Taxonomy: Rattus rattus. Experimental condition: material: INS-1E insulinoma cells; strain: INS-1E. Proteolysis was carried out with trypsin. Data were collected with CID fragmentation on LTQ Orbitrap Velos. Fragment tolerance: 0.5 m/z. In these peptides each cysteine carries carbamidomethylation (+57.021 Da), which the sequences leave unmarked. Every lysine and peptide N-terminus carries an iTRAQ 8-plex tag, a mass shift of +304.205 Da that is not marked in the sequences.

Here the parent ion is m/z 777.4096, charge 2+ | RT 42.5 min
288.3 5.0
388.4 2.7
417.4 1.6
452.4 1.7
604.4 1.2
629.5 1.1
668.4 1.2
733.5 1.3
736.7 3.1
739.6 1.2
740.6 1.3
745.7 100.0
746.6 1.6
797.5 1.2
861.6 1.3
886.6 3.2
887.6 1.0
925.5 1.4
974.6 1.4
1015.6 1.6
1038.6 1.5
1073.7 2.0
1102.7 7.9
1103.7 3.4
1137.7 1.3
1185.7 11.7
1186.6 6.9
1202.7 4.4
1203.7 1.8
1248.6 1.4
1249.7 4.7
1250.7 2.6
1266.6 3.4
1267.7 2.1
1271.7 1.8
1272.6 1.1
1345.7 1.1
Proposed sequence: M[Oxidation]SEEQLVELR (firm)
Modified residues: oxidation on M1; Elemental formula: C58[13C]7H112N17[15N]O23S; Calculated mass: 1552.8074 Da; Precursor mass error: -1.7 ppm; Cleavages seen: 7 of 9; Neutral mass: 1552.805 Da; Residues whose order the peaks leave open: S2-E3, L9-R10
Fragment matches:
288.3  y2 +LR
417.4  y3 +E
886.6  y7
1102.7  y9 +SE
452.4  b1 +M[Oxidation]
797.5  b4 +SEE
925.5  b5 +Q
1038.6  b6 +L
1137.7  b7 +V
1266.6  b8 +E
1249.7  b8-NH3
887.6  y7 iso1
1103.7  y9 iso1
1250.7  b8-NH3 iso1
1267.7  b8 iso1